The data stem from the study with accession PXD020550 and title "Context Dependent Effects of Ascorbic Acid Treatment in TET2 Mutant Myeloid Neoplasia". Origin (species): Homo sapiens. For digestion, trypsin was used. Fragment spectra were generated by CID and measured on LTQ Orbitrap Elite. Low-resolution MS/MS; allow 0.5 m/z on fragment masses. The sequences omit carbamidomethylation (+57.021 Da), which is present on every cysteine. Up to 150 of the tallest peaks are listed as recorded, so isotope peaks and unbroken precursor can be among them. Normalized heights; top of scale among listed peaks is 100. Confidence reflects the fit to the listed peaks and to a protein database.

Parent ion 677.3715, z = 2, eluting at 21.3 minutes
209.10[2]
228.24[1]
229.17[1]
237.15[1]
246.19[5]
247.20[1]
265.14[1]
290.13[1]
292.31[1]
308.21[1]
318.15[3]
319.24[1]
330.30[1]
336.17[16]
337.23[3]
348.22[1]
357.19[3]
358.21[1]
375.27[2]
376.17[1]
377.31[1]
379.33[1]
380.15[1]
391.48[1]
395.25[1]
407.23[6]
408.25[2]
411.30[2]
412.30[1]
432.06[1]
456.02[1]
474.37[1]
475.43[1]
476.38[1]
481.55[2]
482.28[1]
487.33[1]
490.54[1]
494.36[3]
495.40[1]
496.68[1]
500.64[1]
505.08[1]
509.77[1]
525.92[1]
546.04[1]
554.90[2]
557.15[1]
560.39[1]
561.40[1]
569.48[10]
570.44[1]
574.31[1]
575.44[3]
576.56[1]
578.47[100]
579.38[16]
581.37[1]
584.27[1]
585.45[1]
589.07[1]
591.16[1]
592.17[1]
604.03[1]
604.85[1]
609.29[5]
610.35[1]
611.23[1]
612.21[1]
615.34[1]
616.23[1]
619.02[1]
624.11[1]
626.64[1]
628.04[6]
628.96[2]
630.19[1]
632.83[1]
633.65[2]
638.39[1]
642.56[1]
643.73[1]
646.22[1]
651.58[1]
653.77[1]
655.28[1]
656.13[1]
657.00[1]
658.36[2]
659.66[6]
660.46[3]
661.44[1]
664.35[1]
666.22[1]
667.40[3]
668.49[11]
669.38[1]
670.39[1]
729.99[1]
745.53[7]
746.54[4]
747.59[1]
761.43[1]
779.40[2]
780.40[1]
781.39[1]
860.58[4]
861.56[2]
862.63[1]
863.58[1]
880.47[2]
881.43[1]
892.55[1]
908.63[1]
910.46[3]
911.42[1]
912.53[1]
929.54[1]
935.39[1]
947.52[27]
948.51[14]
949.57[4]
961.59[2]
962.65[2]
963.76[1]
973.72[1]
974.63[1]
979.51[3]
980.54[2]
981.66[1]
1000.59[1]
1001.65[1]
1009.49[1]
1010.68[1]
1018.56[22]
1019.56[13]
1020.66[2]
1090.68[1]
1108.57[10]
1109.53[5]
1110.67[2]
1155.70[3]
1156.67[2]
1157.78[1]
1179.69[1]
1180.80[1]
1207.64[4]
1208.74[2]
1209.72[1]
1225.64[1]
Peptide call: VVHASDK(ac)TVEVK
Confidence: very high, 99%
Molecular formula: C59H100N16O20
Calculated monoisotopic mass: 1352.7300 Da
Mass error: -1.1 ppm
Explained intensity: 72%
Species: Homo sapiens
Precursor neutral mass: 1352.728 Da
Ion assignments: y10++ at 578.47, y8+ at 947.52, y9+ at 1018.56, b3+ at 336.17, y8+ isotope at 948.51, y9+ isotope at 1019.56, precursor-H2O++ at 668.49, y10-H2O++ at 569.48, b10+ at 1108.57, y6+ at 745.53, b4+ at 407.23, y11++ at 628.04, b6+ at 609.29, y2+ at 246.19, b10+ isotope at 1109.53, y7+ at 860.58, y6+ isotope at 746.54, b11+ at 1207.64, y5+ at 575.44, b3-H2O+ at 318.15, y10+ at 1155.70, y3-H2O+ at 357.19, b9+ at 979.51, b5+ at 494.36, b9-H2O+ at 961.59, y10+ isotope at 1156.67, b11+ isotope at 1208.74, y3+ at 375.27, y7+ isotope at 861.56, b9+ isotope at 980.54, b4+ isotope at 408.25, b6+ isotope at 610.35, b5+ isotope at 495.40, y5+ isotope at 576.56, y3-H2O+ isotope at 358.21, y3+ isotope at 376.17